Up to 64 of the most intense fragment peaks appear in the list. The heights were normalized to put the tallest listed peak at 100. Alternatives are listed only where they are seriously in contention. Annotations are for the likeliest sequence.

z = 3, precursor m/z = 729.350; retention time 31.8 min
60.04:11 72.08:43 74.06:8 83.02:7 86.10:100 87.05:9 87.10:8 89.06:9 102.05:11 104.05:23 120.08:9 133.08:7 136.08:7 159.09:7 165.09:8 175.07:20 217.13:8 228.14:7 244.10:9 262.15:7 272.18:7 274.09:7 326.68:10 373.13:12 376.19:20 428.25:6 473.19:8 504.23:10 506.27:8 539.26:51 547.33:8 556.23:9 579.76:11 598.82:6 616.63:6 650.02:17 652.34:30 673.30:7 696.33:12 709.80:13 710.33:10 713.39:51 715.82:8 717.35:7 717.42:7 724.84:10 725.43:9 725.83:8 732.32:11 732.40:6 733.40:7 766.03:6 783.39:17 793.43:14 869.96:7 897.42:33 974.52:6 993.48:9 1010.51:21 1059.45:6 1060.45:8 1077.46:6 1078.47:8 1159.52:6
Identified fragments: y2 +SR at 262.15, y3 +N at 376.19, y4 +Y at 539.26, y5 +L at 652.34, y5²⁺ at 326.68, y6 +M at 783.39, y7 +N at 897.42, y8 +I at 1010.51, b2 +SS at 175.07, b5 +SEI at 504.23, b10 at 1077.46, y8-NH3 at 993.48, b3-H2O at 244.10, b4-H2O at 373.13, b10-H2O at 1059.45, a1 at 60.04, internal IN at 228.14, internal EIDD at 473.19, V immonium at 72.08, T immonium at 74.06, L/I immonium at 86.10, N immonium at 87.05, E immonium at 102.05, M immonium at 104.05, Y immonium at 136.08, b10-H2O isotope at 1060.45, b10 isotope at 1078.47
Top candidate: SSSEIDDIETVINMLYNSR, 99%
Mods: none | Molecular formula: C91H148N24O36S | Theoretical neutral mass: 2185.0209 Da | Cleavages seen: 10 of 18 | Source protein: Sperm equatorial segment protein 1 (SPESP1, A0A9L0RL64) | Protein positions: 288-306 | Species: Equus caballus | Order not fixed by the main ion series: S3-I5, D6-T10, S18-R19

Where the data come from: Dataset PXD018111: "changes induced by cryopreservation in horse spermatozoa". Species sampled: Equus caballus. The study examines how cryopreservation changes the proteome of stallion spermatozoa. It uses a split-sample design: each ejaculate was divided into a fresh aliquot and a frozen-thawed aliquot. Samples were pooled per stallion before LC-MS/MS proteomics. Sample conditions: material: spermatozoa; method: UHPLC-Q-TOF MS/MS, positive mode. Cleavage enzyme: trypsin. Peptide fragmentation: CID.